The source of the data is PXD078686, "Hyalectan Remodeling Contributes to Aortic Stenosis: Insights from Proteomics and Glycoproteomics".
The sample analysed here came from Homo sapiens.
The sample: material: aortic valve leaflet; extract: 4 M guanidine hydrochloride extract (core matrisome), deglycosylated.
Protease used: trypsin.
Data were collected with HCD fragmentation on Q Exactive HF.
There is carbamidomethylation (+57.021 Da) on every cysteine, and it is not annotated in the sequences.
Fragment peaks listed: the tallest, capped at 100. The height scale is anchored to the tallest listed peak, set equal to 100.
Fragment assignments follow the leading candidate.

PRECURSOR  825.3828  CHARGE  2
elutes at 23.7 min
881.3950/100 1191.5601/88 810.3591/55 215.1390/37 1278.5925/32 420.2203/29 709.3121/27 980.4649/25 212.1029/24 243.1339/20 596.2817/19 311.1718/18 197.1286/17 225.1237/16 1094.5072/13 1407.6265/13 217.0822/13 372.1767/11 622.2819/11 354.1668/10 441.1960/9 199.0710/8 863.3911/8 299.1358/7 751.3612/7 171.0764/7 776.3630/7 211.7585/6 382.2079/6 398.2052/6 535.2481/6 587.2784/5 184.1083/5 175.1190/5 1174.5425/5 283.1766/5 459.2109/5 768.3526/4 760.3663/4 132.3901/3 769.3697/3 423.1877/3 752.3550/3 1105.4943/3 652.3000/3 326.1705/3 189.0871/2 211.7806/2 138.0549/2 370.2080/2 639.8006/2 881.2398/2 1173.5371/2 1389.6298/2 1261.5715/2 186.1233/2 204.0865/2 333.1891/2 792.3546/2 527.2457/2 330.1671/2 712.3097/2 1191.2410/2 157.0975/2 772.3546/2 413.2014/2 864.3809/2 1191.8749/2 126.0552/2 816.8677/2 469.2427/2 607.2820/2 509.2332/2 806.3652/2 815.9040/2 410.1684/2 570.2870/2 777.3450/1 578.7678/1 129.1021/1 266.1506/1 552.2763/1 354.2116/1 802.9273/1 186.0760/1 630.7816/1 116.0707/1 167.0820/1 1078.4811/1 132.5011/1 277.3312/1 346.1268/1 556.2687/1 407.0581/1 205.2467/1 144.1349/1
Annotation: 171.0764 (int. TS-H2O) | 175.1190 (y1) | 184.1083 (int. PN-CO) | 189.0871 (int. TS) | 199.0710 (int. ES-H2O) | 212.1029 (int. PN) | 215.1390 (a2) | 217.0822 (int. ES) | 225.1237 (b2-H2O) | 243.1339 (b2) | 299.1358 (int. SPN) | 311.1718 (int. PNV) | 330.1671 (int. LES) | 333.1891 (y3) | 354.1668 (b3-H2O) | 372.1767 (b3) | 382.2079 (int. PNVA) | 398.2052 (int. SPNV) | 420.2203 (y4) | 459.2109 (b4) | 535.2481 (y5) | 570.2870 (int. PNVATS) | 587.2784 (y12-H2O²⁺) | 596.2817 (y12²⁺) | 622.2819 (y6) | 639.8006 (y13²⁺) | 652.3000 (b6-H2O) | 709.3121 (y7) | 751.3612 (b7-H2O) | 769.3697 (b7) | 792.3546 (y8-H2O) | 810.3591 (y8) | 816.8677 (parent-NH3²⁺) | 863.3911 (y9-H2O) | 881.3950 (y9) | 980.4649 (y10) | 1094.5072 (y11) | 1174.5425 (y12-NH3) | 1191.5601 (y12) | 1261.5715 (y13-NH3) | 1278.5925 (y13) | 1389.6298 (y14-H2O) | 1407.6265 (y14)
Peptide call: ELESPNVATSSDSGTR
Confidence: firm
Cleavages seen: 13 of 15
Protein: Versican core protein (VCAN, P13611)
Protein positions: 1755-1770
Organism: Homo sapiens
Termini: one end was not made by the enzyme
Order not shown by the fragments: E1-L2, G14-T15